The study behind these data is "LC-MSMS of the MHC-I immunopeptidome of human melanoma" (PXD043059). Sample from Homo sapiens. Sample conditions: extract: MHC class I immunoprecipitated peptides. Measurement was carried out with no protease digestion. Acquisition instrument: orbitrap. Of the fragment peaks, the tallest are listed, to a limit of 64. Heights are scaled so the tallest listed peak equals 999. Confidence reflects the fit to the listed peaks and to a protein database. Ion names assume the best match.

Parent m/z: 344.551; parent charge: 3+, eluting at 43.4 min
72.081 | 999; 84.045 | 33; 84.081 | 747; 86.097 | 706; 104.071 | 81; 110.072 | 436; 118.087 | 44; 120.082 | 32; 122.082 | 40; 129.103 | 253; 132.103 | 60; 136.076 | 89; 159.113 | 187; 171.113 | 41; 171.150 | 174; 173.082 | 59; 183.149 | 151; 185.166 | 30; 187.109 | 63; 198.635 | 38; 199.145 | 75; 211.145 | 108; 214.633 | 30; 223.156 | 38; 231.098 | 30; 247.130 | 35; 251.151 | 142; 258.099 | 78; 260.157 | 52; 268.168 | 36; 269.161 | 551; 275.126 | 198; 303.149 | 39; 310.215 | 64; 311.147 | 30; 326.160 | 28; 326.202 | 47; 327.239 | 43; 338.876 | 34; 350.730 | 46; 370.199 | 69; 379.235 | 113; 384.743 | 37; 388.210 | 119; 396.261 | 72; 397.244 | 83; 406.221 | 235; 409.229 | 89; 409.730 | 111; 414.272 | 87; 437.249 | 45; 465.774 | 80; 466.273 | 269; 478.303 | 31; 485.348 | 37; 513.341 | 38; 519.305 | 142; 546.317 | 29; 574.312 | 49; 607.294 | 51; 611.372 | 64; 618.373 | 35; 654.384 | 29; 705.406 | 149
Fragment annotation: 132.103 is y1 | 269.161 is y2 | 406.221 is y3 | 519.305 is y4 | 260.157 is y4 2+ | 618.373 is y5 | 705.406 is y6 | 327.239 is b3 | 414.272 is b4 | 513.341 is b5 | 251.151 is y2-H2O | 388.210 is y3-H2O | 211.145 is b2-NH3 | 310.215 is b3-NH3 | 396.261 is b4-H2O | 397.244 is b4-NH3 | 198.635 is b4-H2O 2+ | 485.348 is a5 | 338.876 is parent-NH3 3+ | 159.113 is int. VS-CO | 171.150 is int. VV-CO | 187.109 is int. VS | 199.145 is int. VV | 247.130 is int. HH-CO | 275.126 is int. HH | 437.249 is int. SVLH | 72.081 is V immonium | 84.081 is K-NH3 immonium | 86.097 is L/I immonium | 110.072 is H immonium
ID: KVVSVLHHL
Reliability: very high
Other contenders: none
Modifications: none
Formula: C48H82N14O11
Monoisotopic mass: 1030.6287 Da
Protein match: Liprin-beta-1 (PPFIBP1, Q86W92)
Taxon: Homo sapiens
Neutral mass: 1030.631 Da